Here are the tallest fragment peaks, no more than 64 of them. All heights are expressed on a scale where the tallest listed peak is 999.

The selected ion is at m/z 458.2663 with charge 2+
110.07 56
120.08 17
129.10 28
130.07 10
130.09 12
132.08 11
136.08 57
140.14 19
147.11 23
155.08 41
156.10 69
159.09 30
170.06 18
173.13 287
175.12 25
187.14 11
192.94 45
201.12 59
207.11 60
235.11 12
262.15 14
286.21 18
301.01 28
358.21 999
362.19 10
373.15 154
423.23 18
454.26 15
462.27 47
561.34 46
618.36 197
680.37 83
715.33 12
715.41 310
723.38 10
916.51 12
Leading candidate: SLPGVK(lac)SR - probable
Modified residues: lactylation on K6
Chemical formula: C39H70N12O13
Monoisotopic mass: 914.5185 Da
Backbone bonds with an ion: 6 of 7
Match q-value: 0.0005
Neutral mass: 914.518 Da
Residues whose order the peaks leave open: S1-L2
Assigned peaks:
110.07 56 unassigned
120.08 17 unassigned
129.10 28 unassigned
130.07 10 unassigned
130.09 12 unassigned
132.08 11 unassigned
136.08 57 unassigned
140.14 19 unassigned
147.11 23 unassigned
155.08 41 int. PG
156.10 69 unassigned
159.09 30 unassigned
170.06 18 unassigned
173.13 287 a2
175.12 25 y1
187.14 11 unassigned
192.94 45 unassigned
201.12 59 b2
207.11 60 unassigned
235.11 12 unassigned
262.15 14 y2
286.21 18 unassigned
301.01 28 unassigned
358.21 999 y6^2
362.19 10 unassigned
373.15 154 unassigned
423.23 18 unassigned
454.26 15 b5
462.27 47 y3
561.34 46 y4
618.36 197 y5
680.37 83 unassigned
715.33 12 unassigned
715.41 310 y6
723.38 10 unassigned
916.51 12 unassigned

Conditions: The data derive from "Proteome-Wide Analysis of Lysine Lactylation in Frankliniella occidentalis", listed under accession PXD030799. Source species: Frankliniella sp. BIOUG14947-G11. Recorded for this sample: material: whole insect; extract: anti-lactyllysine immunoaffinity enrichment. Peptides were produced with trypsin as the protease. MS/MS on Q Exactive HF, fragmentation by HCD.